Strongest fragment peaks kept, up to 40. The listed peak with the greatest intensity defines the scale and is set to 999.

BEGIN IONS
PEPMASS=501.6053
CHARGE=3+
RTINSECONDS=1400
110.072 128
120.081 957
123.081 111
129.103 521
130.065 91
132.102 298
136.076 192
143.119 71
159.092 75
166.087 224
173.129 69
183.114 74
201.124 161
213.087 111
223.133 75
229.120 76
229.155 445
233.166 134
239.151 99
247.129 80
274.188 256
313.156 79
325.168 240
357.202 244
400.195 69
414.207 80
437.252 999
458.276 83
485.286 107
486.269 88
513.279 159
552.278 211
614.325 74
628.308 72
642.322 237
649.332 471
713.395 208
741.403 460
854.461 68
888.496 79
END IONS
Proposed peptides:
1) LDQREVLPDVRY (0.99)
Elemental formula: C66H107N19O21; Monoisotopic mass: 1501.7889 Da; Cleavages seen: 7 of 11; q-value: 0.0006; From protein: Small ribosomal subunit protein uS7 (rpsG, A0A0K2G9L3); Organism: Nitrospira moscoviensis; Order not fixed by the main ion series: L1-D2, Q3-R4, V10-Y12
Assigned peaks: Y immonium = 136.076, a2 = 201.124, int. PD = 213.087, b2 = 229.120, b5-17^2 = 313.156, y5^2 = 325.168, int. DQR = 400.195, int. QRE = 414.207, y3 = 437.252, a4 = 485.286, b4 = 513.279, y4 = 552.278, a5 = 614.325, b5 = 642.322, y5 = 649.332, a6 = 713.395, b6 = 741.403

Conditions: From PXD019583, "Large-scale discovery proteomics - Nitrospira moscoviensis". The biological material was derived from Nitrospira moscoviensis. Sample details: strain: M-1; genome: NZ_CP011801.1; material: cells; medium: NOB mineral salts medium with nitrite; setting: membrane bioreactor, steady state; extract: membrane protein fraction (DDM solubilised). The peptides come from proteins digested with chymotrypsin. Spectra from Q Exactive.